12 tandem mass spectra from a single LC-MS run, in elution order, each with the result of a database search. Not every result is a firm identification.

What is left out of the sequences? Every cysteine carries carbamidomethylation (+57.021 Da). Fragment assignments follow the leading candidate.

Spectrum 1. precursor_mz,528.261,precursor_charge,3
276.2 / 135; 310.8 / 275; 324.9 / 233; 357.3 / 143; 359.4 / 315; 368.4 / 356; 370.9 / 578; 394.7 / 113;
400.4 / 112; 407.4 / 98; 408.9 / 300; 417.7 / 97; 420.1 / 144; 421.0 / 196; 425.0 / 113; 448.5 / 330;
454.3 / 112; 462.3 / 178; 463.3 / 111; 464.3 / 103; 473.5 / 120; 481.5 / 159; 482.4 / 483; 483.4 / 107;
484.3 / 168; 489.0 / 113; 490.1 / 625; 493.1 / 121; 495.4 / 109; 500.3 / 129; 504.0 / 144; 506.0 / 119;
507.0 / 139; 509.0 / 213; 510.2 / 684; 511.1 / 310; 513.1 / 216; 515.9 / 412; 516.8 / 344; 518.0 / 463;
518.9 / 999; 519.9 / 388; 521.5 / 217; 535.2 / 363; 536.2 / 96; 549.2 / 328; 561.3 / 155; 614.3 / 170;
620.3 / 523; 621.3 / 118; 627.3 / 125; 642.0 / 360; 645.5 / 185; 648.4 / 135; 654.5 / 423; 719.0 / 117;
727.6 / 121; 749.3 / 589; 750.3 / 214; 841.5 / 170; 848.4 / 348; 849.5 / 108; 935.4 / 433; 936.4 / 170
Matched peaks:
276.2 → y2
310.8 → y6^2
324.9 → b6^2
368.4 → b7^2
417.7 → b8^2
425.0 → y8^2
462.3 → y4
482.4 → b9^2
490.1 → y14^3
518.0 → b10^2
535.2 → b5
536.2 → b5 iso1
549.2 → y5
561.3 → b11^2
620.3 → y6
621.3 → y6 iso1
642.0 → y12^2
648.4 → b6
654.5 → b13^2
719.0 → b14^2
749.3 → y7
750.3 → y7 iso1
848.4 → y8
849.5 → y8 iso1
935.4 → y9
936.4 → y9 iso1
Leading candidate: N(deam)GKPHISVEASGEEK - fairly confident
Modified residues: deamidation on N1

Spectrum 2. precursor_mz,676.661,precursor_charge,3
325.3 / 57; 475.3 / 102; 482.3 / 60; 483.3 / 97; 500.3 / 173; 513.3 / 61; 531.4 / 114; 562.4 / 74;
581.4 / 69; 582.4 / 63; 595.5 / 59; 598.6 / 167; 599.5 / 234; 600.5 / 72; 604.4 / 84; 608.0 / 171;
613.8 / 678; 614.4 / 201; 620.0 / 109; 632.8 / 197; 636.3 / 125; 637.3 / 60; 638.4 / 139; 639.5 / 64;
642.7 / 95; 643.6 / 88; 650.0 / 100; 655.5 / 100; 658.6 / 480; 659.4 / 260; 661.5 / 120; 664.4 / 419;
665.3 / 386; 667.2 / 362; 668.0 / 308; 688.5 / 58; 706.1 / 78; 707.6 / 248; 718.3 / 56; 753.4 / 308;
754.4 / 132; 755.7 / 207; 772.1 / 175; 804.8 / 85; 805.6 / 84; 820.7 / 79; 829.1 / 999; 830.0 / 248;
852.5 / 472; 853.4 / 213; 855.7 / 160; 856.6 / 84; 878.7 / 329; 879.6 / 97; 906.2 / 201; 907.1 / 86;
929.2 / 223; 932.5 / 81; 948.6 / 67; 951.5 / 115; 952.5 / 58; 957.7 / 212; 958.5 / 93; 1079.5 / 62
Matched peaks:
531.4 → y9^2
614.4 → b6
661.5 → b12-18^2
688.5 → y6
707.6 → y12^2
772.1 → y13^2
829.1 → y14^2
878.7 → y15^2
929.2 → y16^2
932.5 → y8
957.7 → y17^2
Leading candidate: LGTVNESQHEEDQQATLK via the M+1 peak - fairly confident
Modified residues: none

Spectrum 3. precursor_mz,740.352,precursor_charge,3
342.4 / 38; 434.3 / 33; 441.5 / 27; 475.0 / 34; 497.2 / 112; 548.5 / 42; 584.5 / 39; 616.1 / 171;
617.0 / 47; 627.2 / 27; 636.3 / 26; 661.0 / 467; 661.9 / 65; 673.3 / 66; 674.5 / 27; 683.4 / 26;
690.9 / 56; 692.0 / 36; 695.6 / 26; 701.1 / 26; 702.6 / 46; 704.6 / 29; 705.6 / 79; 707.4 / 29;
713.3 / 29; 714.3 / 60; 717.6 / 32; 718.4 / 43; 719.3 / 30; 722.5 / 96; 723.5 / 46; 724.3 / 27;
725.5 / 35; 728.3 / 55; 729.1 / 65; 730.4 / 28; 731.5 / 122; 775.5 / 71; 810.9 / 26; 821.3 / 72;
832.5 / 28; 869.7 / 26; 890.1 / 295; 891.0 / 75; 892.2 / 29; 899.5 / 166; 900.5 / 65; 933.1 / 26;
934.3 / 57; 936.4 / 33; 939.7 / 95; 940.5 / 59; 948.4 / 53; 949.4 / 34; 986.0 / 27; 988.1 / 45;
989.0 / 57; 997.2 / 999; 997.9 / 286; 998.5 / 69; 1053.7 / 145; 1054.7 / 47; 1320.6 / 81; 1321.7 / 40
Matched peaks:
434.3 → y4
548.5 → y10^2
661.0 → y12^2
718.4 → y13^2
775.5 → y14^2
890.1 → y16^2
899.5 → b8
900.5 → b8 iso1
939.7 → y17^2
948.4 → y9
949.4 → y9 iso1
997.2 → y18^2
1053.7 → y19^2
1320.6 → y12
1321.7 → y12 iso1
Leading candidate: ILDVNDNDPKFPTNSN(deam)GETK - leaning or ILDVNDNDPKFPTN(deam)SNGETK - doubtful

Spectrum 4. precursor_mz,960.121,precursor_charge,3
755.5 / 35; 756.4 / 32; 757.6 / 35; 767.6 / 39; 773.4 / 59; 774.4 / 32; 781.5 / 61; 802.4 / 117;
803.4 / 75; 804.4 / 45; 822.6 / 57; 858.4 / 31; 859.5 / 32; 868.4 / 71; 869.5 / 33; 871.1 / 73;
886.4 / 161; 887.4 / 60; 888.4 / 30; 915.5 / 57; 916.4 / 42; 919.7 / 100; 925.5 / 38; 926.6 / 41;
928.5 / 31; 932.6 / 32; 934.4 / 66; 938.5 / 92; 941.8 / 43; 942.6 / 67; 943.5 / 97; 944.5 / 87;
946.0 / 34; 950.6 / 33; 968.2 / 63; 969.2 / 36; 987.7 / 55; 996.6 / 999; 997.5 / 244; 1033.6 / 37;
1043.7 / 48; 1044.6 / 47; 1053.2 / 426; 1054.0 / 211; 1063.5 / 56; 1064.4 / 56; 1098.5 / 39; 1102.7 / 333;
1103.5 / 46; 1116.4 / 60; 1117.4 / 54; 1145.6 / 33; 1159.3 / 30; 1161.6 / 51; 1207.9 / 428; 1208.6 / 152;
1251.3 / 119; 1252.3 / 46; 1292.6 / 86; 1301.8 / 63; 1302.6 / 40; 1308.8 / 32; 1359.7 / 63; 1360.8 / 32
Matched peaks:
773.4 → b8
774.4 → b8 iso1
781.5 → y6
886.4 → b9
887.4 → b9 iso1
919.7 → y16^2
943.5 → b10
996.6 → y18^2
1053.2 → y19^2
1102.7 → y20^2
1207.9 → y22^2
1208.6 → y10-18
1251.3 → y23^2
1292.6 → b25-18^2
Leading candidate: M(ox)GGDSPIVLGPPPESSNESTKLNYDEK via the M+1 peak - confident
Modified residues: oxidation on M1

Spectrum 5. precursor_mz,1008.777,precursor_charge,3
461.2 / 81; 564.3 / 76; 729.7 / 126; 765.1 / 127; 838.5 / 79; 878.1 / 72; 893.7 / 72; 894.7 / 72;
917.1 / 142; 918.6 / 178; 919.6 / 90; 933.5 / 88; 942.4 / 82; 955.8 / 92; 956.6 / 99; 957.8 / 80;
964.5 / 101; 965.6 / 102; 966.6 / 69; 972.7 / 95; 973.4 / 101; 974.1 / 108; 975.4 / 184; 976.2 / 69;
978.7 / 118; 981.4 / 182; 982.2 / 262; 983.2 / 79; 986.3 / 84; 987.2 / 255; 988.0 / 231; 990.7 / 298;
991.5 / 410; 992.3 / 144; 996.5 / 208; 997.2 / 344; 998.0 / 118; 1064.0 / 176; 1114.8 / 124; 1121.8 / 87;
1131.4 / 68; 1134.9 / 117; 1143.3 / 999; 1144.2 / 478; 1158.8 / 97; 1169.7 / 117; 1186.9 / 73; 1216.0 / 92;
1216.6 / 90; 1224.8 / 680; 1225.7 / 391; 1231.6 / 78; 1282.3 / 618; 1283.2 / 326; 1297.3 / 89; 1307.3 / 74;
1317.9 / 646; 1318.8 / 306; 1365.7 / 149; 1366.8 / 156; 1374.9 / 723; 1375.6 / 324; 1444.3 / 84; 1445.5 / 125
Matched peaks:
461.2 → b4
564.3 → y10^2
729.7 → y13^2
765.1 → y14^2
838.5 → y15^2
917.1 → y24^3
918.6 → y16^2
964.5 → y9
1064.0 → y18^2
1114.8 → y19^2
1143.3 → y20^2
1224.8 → y21^2
1282.3 → y22^2
1317.9 → y23^2
1365.7 → b24^2 or y24-18^2
1374.9 → y24^2
Leading candidate: M(ox)QNADYGTYQCFATNDYGTSLSKPFK via the M+1 peak - fairly confident
Modified residues: oxidation on M1

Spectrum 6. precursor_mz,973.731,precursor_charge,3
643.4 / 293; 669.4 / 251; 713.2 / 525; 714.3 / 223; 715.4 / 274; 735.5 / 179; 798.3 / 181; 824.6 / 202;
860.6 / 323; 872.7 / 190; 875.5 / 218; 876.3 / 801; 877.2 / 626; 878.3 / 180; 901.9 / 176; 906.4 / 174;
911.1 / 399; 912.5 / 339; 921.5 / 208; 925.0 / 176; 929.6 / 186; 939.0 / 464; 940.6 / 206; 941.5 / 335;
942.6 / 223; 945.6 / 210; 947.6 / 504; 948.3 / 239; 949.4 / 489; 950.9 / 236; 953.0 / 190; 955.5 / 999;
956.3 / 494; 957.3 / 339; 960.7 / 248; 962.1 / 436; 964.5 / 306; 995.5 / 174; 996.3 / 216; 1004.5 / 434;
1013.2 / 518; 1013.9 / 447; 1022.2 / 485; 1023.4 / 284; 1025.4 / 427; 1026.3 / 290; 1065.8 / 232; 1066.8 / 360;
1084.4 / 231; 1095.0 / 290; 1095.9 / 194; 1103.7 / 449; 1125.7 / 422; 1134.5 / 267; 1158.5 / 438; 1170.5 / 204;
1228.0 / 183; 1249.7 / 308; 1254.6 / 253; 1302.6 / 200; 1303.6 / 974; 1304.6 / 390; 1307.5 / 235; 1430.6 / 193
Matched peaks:
669.4 → b6
713.2 → y5
714.3 → y5 iso1
735.5 → b13^2
798.3 → b7
876.3 → y6
947.6 → y16^2
1004.5 → y17^2
1022.2 → b19^2
1025.4 → b9
1026.3 → b9 iso1
1103.7 → b20^2
1125.7 → y19^2
Leading candidate: HDATMIEINPMSESNDGTVYCMDCK via the M+1 peak - leaning

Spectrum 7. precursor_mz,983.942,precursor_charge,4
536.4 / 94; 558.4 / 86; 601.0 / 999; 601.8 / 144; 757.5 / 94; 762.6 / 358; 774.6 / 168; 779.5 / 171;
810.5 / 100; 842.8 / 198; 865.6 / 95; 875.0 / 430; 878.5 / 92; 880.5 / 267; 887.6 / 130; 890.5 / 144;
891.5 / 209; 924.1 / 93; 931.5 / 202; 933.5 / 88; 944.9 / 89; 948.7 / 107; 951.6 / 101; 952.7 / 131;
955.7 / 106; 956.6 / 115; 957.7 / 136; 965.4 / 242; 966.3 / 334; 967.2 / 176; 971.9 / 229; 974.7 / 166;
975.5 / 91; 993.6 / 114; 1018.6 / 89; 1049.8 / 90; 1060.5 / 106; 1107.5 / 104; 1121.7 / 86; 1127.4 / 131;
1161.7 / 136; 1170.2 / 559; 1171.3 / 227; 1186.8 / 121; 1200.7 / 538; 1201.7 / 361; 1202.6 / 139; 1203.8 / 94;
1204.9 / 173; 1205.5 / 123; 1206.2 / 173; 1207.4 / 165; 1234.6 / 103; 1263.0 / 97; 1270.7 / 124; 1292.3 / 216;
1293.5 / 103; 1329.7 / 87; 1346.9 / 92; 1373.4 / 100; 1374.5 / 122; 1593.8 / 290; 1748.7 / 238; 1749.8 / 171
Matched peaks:
757.5 → b7-17
762.6 → y14^2
774.6 → b7
779.5 → y7
842.8 → y15^2
880.5 → y8
887.6 → b8
956.6 → y17^2
993.6 → y9
1121.7 → y20^2
1170.2 → y21^2
1186.8 → b12
1234.6 → y22^2
1270.7 → y11
1292.3 → y23^2
1593.8 → b15
Leading candidate: QQLAEGFLGNGAYDEPSNENNCPGVNYLTSQCSVAK via the M+1 peak - leaning or QQLAEGFLGN(deam)GAYDEPSNENNCPGVNYLTSQCSVAK - doubtful

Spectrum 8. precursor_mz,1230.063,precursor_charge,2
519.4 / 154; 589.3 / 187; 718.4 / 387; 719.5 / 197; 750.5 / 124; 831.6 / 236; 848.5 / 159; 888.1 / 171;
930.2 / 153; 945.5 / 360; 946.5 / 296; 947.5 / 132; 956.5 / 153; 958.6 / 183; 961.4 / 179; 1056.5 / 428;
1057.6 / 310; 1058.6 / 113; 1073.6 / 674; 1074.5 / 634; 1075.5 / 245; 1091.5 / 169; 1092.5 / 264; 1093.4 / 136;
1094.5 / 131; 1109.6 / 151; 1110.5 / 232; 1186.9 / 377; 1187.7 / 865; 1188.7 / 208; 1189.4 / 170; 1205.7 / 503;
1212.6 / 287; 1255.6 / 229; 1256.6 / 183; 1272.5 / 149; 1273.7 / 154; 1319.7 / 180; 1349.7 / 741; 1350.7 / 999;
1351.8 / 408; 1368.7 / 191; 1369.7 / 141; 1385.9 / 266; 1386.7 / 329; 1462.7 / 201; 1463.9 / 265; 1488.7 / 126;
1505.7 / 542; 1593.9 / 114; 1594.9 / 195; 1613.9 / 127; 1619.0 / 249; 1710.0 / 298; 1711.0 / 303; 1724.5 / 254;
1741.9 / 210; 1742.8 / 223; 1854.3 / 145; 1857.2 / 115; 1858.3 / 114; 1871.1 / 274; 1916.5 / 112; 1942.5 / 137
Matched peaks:
589.3 → y6
718.4 → y7
719.5 → y7 iso1
831.6 → y8
945.5 → y9
1056.5 → y10-17
1057.6 → y10-17 iso1
1073.6 → y10
1092.5 → b10-18
1110.5 → b10
1186.9 → y11 or y21^2
1255.6 → b11-18
1273.7 → b11
1349.7 → y12
1368.7 → b12-18
1369.7 → b12-18 iso1
1386.7 → b12
1462.7 → y13
1593.9 → y14
1741.9 → b15
1742.8 → b15 iso1
Leading candidate: SAN(deam)SDQFDMLYIQNIEAGNAEK - doubtful or SANSDQFDMLYIQ(deam)NIEAGNAEK - doubtful or SANSDQ(deam)FDMLYIQNIEAGNAEK - doubtful or SANSDQFDMLYIQN(deam)IEAGNAEK - doubtful

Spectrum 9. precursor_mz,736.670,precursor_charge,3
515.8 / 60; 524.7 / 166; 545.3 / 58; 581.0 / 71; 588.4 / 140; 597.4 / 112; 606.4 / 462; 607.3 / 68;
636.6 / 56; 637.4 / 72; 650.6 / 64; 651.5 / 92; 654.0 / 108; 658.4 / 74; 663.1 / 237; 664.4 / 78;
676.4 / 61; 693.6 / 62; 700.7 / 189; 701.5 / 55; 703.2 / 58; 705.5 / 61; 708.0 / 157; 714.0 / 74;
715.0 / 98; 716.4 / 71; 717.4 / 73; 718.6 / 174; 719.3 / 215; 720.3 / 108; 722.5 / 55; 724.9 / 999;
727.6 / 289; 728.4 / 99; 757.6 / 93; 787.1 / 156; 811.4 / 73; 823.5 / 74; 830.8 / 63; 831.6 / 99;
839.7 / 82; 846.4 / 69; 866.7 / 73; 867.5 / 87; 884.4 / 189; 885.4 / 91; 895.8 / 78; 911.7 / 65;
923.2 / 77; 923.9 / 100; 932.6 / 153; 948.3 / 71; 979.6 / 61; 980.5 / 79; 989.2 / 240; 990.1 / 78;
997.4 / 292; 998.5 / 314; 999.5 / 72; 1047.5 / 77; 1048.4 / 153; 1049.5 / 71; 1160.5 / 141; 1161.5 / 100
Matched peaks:
524.7 → y10^2
588.4 → y6
606.4 → y11^2
663.1 → y12^2
717.4 → y7
787.1 → y14^2
846.4 → y8
884.4 → b7
885.4 → b7 iso1
932.6 → b16^2
989.2 → b17^2 or y17-18^2
997.4 → b8
1048.4 → y10
1049.5 → y10 iso1
1160.5 → b9
1161.5 → b9 iso1
Leading candidate: VNDFCTFLYN(deam)SEEGSVLGR - leaning

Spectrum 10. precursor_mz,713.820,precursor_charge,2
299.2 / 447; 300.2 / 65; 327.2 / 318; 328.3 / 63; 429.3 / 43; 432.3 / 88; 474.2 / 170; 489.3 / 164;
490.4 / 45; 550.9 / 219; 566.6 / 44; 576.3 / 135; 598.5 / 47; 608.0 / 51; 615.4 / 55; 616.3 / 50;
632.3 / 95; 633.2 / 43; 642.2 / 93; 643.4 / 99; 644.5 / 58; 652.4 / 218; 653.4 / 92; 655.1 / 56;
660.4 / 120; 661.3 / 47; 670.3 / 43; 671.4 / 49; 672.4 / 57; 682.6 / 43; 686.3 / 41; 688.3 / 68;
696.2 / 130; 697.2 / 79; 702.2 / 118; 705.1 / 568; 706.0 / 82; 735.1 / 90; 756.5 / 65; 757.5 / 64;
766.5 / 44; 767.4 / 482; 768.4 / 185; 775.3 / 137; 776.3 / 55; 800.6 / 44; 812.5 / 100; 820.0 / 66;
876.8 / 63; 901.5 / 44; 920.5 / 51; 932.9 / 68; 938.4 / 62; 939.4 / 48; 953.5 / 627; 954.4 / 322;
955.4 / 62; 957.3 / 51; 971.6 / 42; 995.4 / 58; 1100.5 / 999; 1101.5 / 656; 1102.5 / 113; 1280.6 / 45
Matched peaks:
299.2 → a2 or y3-18
327.2 → b2
432.3 → y4
474.2 → b3
489.3 → y5
490.4 → y5 iso1
550.9 → y9^2
632.3 → a4 or y10^2
642.2 → b4-18
652.4 → y6
653.4 → y6 iso1
660.4 → b4
661.3 → b4 iso1
705.1 → precursor-18^2
767.4 → y7
768.4 → y7 iso1
775.3 → b5
776.3 → b5 iso1
920.5 → b6-18
938.4 → b6
953.5 → y8
954.4 → y8 iso1
995.4 → b7
1100.5 → y9
1101.5 → y9 iso1
1280.6 → b10
Leading candidate: YYFWDYGN(deam)GLK - fairly confident
Modified residues: deamidation on N8

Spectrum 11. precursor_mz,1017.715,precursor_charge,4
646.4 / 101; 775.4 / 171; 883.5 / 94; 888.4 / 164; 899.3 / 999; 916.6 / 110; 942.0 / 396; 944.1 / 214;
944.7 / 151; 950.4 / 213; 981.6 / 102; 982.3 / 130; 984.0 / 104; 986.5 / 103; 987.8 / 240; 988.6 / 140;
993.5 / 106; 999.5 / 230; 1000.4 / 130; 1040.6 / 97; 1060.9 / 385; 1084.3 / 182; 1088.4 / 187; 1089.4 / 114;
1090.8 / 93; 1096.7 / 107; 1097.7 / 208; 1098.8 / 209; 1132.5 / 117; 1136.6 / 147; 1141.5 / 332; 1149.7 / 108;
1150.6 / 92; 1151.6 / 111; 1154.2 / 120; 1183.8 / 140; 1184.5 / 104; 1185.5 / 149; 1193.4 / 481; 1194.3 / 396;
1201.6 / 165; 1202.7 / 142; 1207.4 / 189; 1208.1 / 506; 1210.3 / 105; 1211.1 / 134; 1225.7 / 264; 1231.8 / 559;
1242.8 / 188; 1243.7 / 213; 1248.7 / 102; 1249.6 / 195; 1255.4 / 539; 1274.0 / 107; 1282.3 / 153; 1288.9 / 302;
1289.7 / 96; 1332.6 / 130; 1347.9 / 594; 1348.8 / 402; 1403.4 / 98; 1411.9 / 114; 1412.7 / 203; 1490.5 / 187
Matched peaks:
646.4 → y7
775.4 → y8
888.4 → y9
993.5 → b8
999.5 → y10-18
1000.4 → y10-18 iso1
1060.9 → b29^3
1088.4 → y11
1089.4 → y11 iso1
1136.6 → b20^2
1141.5 → b31^3
1201.6 → y12
1202.7 → y12 iso1
1282.3 → b23^2
1288.9 → b36^3
1332.6 → b11 or b24^2
1490.5 → b27^2
Leading candidate: TQQIQFSCSDHDSDGSHDLIGSFTTTIAELEQAAATGK via the M+1 peak - doubtful or TQ(deam)QIQFSCSDHDSDGSHDLIGSFTTTIAELEQAAATGK - doubtful or TQQ(deam)IQFSCSDHDSDGSHDLIGSFTTTIAELEQAAATGK - doubtful or TQQIQ(deam)FSCSDHDSDGSHDLIGSFTTTIAELEQAAATGK - doubtful

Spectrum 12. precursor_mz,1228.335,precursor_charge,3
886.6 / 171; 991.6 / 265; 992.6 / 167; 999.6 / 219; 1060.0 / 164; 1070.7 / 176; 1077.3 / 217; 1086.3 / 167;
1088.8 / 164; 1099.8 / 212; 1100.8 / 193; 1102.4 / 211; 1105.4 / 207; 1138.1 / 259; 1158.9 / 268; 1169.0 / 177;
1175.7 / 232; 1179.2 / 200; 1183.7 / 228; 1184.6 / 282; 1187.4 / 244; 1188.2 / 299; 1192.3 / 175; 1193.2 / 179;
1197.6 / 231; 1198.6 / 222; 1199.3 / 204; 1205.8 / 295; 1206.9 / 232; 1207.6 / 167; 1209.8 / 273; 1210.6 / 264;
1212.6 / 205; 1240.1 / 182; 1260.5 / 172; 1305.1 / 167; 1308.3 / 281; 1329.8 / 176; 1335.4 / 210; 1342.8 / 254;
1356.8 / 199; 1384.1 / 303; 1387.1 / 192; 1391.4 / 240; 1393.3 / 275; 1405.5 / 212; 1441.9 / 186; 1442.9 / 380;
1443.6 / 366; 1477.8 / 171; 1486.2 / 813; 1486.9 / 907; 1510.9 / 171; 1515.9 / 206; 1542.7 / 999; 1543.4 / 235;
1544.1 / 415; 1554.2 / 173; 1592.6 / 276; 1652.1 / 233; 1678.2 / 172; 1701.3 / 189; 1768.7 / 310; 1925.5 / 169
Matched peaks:
886.6 → y8
999.6 → y9
1184.6 → b11-18
1197.6 → y11
1442.9 → y26^2
1486.2 → y27^2
1510.9 → y14
1542.7 → y28^2
1592.6 → y29^2
1678.2 → y31^2
1768.7 → b33^2
Leading candidate: VVENGVISPFCDLLGVKDTQVVN(deam)VVLDGINNILK via the M+1 peak - tentative

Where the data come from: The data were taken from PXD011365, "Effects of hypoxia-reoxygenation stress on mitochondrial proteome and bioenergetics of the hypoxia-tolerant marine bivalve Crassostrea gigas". The sample was prepared from Magallana gigas. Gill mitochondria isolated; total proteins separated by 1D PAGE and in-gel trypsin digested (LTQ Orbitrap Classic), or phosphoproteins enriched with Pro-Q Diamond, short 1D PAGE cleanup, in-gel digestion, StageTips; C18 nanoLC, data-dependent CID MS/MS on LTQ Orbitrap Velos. Conditions of this sample: material: gill mitochondria; extract: phosphoprotein-enriched mitochondrial proteins. Enzyme: trypsin. Fragmentation by CID. Fragment masses are of low resolution, good to about 0.5 m/z.